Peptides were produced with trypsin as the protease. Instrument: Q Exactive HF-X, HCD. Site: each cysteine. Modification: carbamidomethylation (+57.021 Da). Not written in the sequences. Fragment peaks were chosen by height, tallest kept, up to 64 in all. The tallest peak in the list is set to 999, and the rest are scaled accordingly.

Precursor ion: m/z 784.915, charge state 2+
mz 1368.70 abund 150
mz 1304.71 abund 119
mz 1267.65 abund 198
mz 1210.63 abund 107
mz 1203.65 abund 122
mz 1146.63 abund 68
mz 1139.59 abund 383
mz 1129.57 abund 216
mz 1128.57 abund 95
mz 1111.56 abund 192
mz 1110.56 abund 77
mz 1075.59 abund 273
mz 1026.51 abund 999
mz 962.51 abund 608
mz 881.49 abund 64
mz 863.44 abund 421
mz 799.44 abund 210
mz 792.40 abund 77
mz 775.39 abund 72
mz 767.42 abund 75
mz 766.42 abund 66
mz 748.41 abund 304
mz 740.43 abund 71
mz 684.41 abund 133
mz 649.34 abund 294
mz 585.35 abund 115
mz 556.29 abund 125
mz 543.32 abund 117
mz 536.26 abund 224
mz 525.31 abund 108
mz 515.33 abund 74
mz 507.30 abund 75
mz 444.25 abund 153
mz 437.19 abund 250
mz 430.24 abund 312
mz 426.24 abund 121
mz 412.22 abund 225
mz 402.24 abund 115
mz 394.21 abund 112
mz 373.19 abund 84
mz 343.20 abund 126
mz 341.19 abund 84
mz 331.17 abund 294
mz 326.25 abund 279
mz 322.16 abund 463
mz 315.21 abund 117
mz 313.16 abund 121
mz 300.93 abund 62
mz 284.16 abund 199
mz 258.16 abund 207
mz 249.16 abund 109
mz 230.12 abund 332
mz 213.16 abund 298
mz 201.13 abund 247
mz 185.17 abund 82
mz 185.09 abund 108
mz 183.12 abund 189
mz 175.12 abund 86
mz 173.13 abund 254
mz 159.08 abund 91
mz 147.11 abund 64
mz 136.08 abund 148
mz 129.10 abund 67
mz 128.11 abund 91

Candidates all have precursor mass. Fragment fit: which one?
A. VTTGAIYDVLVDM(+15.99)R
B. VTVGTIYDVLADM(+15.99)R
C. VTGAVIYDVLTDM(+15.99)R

The peptide is VTTGAIYDVLVDM(+15.99)R (A).

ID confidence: high, 99%
Marked peaks: 175.12 (y1), 322.16 (y2), 437.19 (y3), 536.26 (y4), 649.34 (y5), 748.41 (y6), 863.44 (y7), 1026.51 (y8), 1139.59 (y9), 1210.63 (y10), 1267.65 (y11), 1368.70 (y12), 201.13 (b2), 430.24 (b5), 543.32 (b6), 258.16 (y2-64), 373.19 (y3-64), 585.35 (y5-64), 684.41 (y6-64), 799.44 (y7-64), 962.51 (y8-64), 1075.59 (y9-64), 1146.63 (y10-64), 1203.65 (y11-64), 1304.71 (y12-64), 183.12 (b2-18), 284.16 (b3-18), 341.19 (b4-18), 412.22 (b5-18), 525.31 (b6-18), 173.13 (a2), 402.24 (a5), 159.08 (TG internal), 185.17 (VL-28 internal), 213.16 (VL internal), 230.12 (TGA internal), 331.17 (TTGA internal), 343.20 (TGAI internal), 136.08 (Y immonium)